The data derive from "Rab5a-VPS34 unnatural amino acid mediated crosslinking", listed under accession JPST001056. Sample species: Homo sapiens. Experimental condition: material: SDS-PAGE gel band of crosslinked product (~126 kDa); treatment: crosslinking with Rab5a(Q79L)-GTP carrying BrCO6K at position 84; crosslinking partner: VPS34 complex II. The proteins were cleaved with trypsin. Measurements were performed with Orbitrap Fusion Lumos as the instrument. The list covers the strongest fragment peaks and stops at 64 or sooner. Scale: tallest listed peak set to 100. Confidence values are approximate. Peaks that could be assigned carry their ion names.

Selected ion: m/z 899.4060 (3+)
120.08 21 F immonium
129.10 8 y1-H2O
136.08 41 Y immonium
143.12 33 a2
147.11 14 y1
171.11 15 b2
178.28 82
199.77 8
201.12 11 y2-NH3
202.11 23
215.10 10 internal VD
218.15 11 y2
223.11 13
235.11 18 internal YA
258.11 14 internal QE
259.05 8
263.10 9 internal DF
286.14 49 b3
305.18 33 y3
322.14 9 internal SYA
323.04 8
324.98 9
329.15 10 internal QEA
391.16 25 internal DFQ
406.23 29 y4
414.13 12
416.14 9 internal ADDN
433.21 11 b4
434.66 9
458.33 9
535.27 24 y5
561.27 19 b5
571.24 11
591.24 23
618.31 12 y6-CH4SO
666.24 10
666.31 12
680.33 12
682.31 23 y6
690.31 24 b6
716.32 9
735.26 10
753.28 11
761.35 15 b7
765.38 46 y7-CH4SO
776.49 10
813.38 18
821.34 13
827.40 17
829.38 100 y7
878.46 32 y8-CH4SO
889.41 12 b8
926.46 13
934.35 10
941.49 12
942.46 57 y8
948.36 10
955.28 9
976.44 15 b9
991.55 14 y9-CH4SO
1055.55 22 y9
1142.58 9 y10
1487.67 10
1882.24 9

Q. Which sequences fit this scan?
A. AVDFQEAQSYADDNSLLFM(+15.99)ETSAK
P(correct): 99%

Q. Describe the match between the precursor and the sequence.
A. The mass error is +0.1 ppm, as the calculated m/z is 899.4059.

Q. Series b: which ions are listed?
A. b2, b3, b4, b5, b6, b7, b8 and b9.